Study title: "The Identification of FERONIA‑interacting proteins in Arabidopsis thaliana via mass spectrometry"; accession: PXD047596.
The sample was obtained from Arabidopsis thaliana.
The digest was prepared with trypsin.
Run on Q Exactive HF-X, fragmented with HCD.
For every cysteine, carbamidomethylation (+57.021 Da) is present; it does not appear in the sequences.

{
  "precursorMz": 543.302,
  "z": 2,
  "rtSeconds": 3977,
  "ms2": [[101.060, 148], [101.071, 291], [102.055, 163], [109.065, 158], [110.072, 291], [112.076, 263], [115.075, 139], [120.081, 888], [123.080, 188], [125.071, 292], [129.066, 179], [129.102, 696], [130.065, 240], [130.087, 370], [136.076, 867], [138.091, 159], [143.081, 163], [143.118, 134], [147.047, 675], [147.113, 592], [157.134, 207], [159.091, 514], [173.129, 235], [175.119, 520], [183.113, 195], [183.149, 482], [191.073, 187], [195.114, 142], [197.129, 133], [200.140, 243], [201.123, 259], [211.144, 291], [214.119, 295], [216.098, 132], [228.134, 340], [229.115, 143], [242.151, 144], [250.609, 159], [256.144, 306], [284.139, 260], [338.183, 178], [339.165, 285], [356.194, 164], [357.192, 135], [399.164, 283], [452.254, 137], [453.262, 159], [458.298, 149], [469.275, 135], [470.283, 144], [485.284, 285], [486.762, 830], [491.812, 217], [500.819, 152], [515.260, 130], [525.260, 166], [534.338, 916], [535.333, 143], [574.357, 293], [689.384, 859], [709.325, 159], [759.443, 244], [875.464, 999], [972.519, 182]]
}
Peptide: LPWDLNTVK
Est. probability: 99%
Could also be: none
Chemical formula: C51H80N12O14
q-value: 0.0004
Observed mass: 1084.589 Da
Stretches of unproven order: L5-V8
Annotation: 129.10 (y(1)-H2O), 130.09 (y(1)-NH3), 147.11 (y(1)), 159.09 (imm. W), 183.15 (a(2)), 211.14 (b(2)), 399.16 (internal-PWD), 486.76 (y(8)++), 574.36 (y(5)), 689.38 (y(6)), 875.46 (y(7)), 972.52 (y(8))